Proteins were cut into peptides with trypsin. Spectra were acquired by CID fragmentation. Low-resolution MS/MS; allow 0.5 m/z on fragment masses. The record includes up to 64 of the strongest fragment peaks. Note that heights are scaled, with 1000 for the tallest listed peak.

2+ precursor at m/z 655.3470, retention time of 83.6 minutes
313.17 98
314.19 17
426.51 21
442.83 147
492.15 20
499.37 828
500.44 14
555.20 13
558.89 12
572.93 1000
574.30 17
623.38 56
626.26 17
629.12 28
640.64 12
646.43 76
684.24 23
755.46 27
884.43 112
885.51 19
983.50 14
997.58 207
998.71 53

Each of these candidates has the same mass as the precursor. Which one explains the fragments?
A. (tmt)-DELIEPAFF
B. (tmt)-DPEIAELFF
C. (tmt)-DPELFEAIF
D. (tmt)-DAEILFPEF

Select B ((tmt)-DPEIAELFF).

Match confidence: 99%
Peak assignments: 997.58 b7 | 884.43 b6 | 313.17 y2 | 646.43 precursor-18^2 | 998.71 b7 13C | 755.46 b5 | 684.24 b4 | 885.51 b6 13C